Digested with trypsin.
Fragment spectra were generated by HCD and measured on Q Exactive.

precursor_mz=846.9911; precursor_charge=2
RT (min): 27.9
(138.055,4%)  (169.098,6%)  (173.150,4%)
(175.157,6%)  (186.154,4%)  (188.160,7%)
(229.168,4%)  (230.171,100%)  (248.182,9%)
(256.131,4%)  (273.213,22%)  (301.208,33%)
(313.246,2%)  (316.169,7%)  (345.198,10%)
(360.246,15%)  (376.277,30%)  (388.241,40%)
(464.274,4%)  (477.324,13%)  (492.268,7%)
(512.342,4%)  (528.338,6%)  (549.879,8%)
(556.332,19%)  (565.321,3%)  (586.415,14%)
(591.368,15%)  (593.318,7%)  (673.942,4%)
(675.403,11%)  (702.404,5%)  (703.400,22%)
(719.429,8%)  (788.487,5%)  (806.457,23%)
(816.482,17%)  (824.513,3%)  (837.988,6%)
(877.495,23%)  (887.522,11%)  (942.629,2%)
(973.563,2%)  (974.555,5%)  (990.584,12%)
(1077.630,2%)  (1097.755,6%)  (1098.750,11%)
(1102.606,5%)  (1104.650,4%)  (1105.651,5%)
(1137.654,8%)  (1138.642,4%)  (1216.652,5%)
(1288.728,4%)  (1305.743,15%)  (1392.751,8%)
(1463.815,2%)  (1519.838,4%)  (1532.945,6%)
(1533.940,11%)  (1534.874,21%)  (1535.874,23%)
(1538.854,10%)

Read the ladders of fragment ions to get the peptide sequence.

A precursor at m/z 846.9911 with charge 2+ means a neutral mass of 1691.968 Da.

y series | from C-terminus | start H2O + H+ (19.018):
y1 376.277: +357.259 = K(+229.16)
y2 477.324: +101.047 = T
y3 591.368: +114.044 = N
y4 719.429: +128.061 = Q
y5 806.457: +87.028 = S
y6 877.495: +71.038 = A
y7 990.584: +113.089 = L/I
y8 1137.654: +147.070 = F
y10 1305.743: +168.089 = maybe A + P; order not shown
MH+ minus the last y ion: 387.23 = maybe A + S, or G + T, after taking off the terminal +229.16; order not shown

b ladder from the N-terminus, baseline proton = 1.007:
b1 301.208: +300.201 = A with the terminal +229.16
b2 388.241: +87.033 = S
b4 556.332: +168.091 = maybe A + P; order not shown
b5 703.400: +147.068 = F
b6 816.482: +113.082 = L/I
b7 887.522: +71.040 = A
b8 974.555: +87.033 = S
b9 1102.606: +128.051 = Q
b10 1216.652: +114.046 = N
From the last b ion to the whole peptide (MH+, less water): 458.31 = maybe K(+229.16) + T; order not shown

Sequence with mass gaps: [TMT6plex]-AS{168.091}FLASQNTK[TMT6plex]. L stands for leucine or isoleucine, which have the same mass.

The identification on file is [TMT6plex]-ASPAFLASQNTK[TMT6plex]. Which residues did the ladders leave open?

168.091 = PA (calculated 168.090)
Its calculated mass is 1691.961 Da, and the precursor gives 1691.968.

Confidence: 99%
Fragment assignments: 169.098 = int. PA, 230.171 = whole tag, 256.131 = int. SPA, 273.213 = a1, 301.208 = b1, 316.169 = int. PAF, 360.246 = a2, 376.277 = y1, 388.241 = b2, 477.324 = y2, 528.338 = a4, 556.332 = b4, 591.368 = y3, 675.403 = a5, 702.404 = y4-NH3, 703.400 = b5, 719.429 = y4, 788.487 = a6, 806.457 = y5, 816.482 = b6, 837.988 = precursor-H2O(2+), 877.495 = y6, 887.522 = b7, 973.563 = y7-NH3, 974.555 = b8, 990.584 = y7, 1102.606 = b9, 1137.654 = y8, 1216.652 = b10, 1288.728 = y10-NH3, 1305.743 = y10